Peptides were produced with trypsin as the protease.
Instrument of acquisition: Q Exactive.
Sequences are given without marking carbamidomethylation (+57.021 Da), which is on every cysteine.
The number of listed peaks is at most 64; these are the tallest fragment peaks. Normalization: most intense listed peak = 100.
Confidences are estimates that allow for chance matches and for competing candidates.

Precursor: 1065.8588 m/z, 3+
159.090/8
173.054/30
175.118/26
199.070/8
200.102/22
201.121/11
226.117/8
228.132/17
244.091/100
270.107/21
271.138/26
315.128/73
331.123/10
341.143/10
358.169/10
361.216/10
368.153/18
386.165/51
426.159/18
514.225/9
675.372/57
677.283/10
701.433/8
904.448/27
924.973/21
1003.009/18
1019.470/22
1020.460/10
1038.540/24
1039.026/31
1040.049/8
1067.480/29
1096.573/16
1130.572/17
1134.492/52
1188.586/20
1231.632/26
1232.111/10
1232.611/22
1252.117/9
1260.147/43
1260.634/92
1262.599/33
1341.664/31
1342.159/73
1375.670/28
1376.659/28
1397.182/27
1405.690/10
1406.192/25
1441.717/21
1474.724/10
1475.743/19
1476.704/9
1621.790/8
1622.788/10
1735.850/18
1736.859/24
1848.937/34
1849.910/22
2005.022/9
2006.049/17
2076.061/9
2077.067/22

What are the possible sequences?
DGAAAQYGSDAIAGVLNFVLKDDNDGGSLSVR (0.99)

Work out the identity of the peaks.
y1	175.118
y3	361.216
y7	675.372
y9	904.448
y10	1019.470
y11	1134.492
y12	1262.599
y13	1375.670
y14	1474.724
y15	1621.790
y16	1735.850
y17	1848.937
y17 2+	924.973
y19	2005.022
y19 2+	1003.009
y20	2076.061
y20 2+	1038.540
y24 2+	1231.632
y25 2+	1260.147
y26 2+	1341.664
y27 2+	1405.690
b2	173.054
b3	244.091
b4	315.128
b5	386.165
b6	514.225
b7	677.283
y27-NH3 2+	1397.182
b5-H2O	368.153
a5	358.169
int AQ	200.102
int SL	201.121
int LN	228.132
int AAQ	271.138
int GSDA	331.123
y26 2+ M+1	1342.159
y27 2+ M+1	1406.192
y15 M+1	1622.788
y16 M+1	1736.859
y20 M+1	2077.067

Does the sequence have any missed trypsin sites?
1 found, after K21.

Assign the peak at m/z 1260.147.
The ion observed at m/z 1260.147 is y25 2+. It represents the last 25 residues (GSDAIAGVLNFVLKDDNDGGSLSVR), charge 2+.